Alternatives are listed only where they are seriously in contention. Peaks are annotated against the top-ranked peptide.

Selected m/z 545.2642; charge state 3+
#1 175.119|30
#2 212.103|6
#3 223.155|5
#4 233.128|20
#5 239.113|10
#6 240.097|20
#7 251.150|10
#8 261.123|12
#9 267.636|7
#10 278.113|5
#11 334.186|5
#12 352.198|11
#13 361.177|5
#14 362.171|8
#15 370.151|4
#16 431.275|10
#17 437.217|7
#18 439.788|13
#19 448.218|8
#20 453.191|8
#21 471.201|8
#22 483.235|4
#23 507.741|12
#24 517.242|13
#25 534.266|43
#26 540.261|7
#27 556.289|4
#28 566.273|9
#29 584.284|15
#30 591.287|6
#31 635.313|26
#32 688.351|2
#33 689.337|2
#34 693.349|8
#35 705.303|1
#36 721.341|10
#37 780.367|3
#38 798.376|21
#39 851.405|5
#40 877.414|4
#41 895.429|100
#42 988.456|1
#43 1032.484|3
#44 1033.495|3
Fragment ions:
ion	m/z
y1	175.119
LH-CO internal	223.155
PY-CO internal	233.128
b2-H2O	239.113
b2-NH3	240.097
LH internal	251.150
PY internal	261.123
y4²⁺	267.636
TLH-H2O internal	334.186
TLH internal	352.198
b6-H2O²⁺	361.177
PYT internal	362.171
b3-H2O	370.151
y3	437.217
y7²⁺	448.218
b4-H2O	471.201
MTLH internal	483.235
y8-H2O²⁺	507.741
y4-NH3	517.242
y4	534.266
b5-H2O	584.284
y5	635.313
y11²⁺	689.337
b6-H2O	721.341
y6-H2O	780.367
y6	798.376
y7-H2O	877.414
y7	895.429
y8	1032.484
y8 13C	1033.495
Sequences that fit:
  QQMTLHPYTPFDR 0.99
Elemental formula: C73H108N20O21S
Intensity explained: 83%
Bonds covered: 8 of 12
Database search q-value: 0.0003
Source protein: Venom factor isoform X1 (LOC106592053, A0ABM3DZ83)
Protein's organism: Salmo salar
Residues the ladder does not order: M3-L5, F11-D12

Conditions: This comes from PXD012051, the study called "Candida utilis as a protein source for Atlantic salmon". Species of origin: Salmo salar. Sample conditions: material: blood plasma. Proteolysis: trypsin. The instrument in this experiment was Q Exactive.